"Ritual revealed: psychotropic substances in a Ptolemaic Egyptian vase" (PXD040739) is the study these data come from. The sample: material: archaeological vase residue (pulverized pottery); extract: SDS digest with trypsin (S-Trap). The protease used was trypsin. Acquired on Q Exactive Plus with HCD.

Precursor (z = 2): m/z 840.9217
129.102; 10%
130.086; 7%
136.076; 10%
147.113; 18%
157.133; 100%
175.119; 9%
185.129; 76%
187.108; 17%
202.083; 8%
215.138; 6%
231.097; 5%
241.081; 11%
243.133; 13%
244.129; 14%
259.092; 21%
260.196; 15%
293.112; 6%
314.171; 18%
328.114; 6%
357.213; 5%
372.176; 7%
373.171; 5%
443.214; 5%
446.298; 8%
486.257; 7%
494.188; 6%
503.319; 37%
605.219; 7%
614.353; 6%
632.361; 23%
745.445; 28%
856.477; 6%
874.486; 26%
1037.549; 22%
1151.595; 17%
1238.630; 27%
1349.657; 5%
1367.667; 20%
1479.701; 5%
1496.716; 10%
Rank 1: ALEESNYELEGK(+58.01)IK
Reliability: more likely than not, 75%
Close rivals: none of these (less likely, 25%)
Observed mass: 1679.829 Da
Peaks accounted for: y1-H2O at 129.102, y1-NH3 at 130.086, immonium Y at 136.076, y1 at 147.113, a2 at 157.133, b2 at 185.129, int. SN at 202.083, int. LE-CO at 215.138, int. EE-CO at 231.097, int. EE-H2O at 241.081, int. LE at 243.133, int. GK(+58.01) at 244.129, int. EE at 259.092, y2 at 260.196, int. YE at 293.112, b3 at 314.171, int. GK(+58.01)I at 357.213, int. LEE at 372.176, int. EGK(+58.01) at 373.171, b4 at 443.214, y3 at 446.298, int. LEGK(+58.01) at 486.257, int. ESNY at 494.188, y4 at 503.319, y5-H2O at 614.353, y5 at 632.361, y6 at 745.445, y7-H2O at 856.477, y7 at 874.486, y8 at 1037.549, y9 at 1151.595, y10 at 1238.630, y11-H2O at 1349.657, y11 at 1367.667, y12 at 1496.716